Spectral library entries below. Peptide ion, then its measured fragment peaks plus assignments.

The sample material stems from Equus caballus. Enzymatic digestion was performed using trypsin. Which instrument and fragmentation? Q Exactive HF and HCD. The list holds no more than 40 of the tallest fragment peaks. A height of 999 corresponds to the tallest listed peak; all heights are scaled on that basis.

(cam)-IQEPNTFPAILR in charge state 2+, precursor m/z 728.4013
101.0712 57 Q immonium
110.0717 86
120.0810 316 F immonium
129.1023 300
136.0756 137
143.1179 999 a1
144.0769 79
147.1126 83
159.0765 76
159.0919 101
175.1191 168 y1
186.1242 54
187.1079 54
187.1441 55
188.1395 272
199.1805 55
204.1346 71
212.1036 56 internal PN
215.1396 100
225.1236 71
226.1548 59
243.1329 68
244.1655 106
254.1505 107
258.1090 107 internal QE
271.1771 65 a2
291.1450 99
299.1715 354 b2
428.2130 155 b3
569.3771 209 y5
716.4501 57 y6
817.5021 57
987.4115 63
1011.5693 58 y9-NH3
1028.5886 976 y9
1066.4885 74
1137.5458 79
1157.6324 328 y10
1268.6686 77 y11-NH3
1285.6932 76 y11
Posterior probability: 0.85